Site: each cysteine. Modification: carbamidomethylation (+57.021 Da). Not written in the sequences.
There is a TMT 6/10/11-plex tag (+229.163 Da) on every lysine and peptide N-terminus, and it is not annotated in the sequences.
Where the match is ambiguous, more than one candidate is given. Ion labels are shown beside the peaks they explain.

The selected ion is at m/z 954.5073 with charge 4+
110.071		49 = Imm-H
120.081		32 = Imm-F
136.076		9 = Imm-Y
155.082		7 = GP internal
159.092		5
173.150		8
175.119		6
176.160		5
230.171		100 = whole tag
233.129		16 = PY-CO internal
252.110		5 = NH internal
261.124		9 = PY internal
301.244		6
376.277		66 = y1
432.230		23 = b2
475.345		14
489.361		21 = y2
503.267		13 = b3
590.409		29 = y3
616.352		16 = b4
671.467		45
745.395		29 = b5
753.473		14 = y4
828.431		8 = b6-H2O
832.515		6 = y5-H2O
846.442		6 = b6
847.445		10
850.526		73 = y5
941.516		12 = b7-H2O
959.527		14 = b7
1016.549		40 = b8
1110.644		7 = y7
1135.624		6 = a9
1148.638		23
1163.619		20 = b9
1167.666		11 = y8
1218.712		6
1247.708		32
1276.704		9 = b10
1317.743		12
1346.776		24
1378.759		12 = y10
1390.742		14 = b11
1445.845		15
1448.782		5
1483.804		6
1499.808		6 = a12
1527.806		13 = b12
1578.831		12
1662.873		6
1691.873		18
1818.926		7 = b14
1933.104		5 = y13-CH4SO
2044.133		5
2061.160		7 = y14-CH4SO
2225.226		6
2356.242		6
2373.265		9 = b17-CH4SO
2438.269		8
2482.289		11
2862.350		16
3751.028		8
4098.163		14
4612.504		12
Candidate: SDALETLGFLNHYQM(ox)KNPNGPYPYTLK - secure
Modifications: oxidation on M15
Elemental formula: C166[13C]12H271N38[15N]3O49S
Theoretical neutral mass: 3814.0009 Da
Backbone bonds with an ion: 20 of 26
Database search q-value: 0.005
Protein: Heterogeneous nuclear ribonucleoprotein L (HNRNPL, P14866)
Residues: 553-579
Order taken from the database: S1-D2, Y13-Q14, M15-N17, P18-N19, P21-Y22

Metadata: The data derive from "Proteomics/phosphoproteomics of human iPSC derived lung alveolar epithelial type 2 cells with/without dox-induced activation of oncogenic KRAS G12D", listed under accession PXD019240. Sample species: Homo sapiens. Conditions of this sample: strain: iPSC line with NKX2-1 GFP and SFTPC tdTomato reporters; material: iPSC-derived alveolar epithelial type 2 cells; genotype: doxycycline-inducible KRAS G12D in AAVS1; extract: whole proteome; tmt mix: doxycycline vs vehicle. The protease used was trypsin. Acquired on Q Exactive HF-X. Note that fragments of known charge are reported as if singly charged.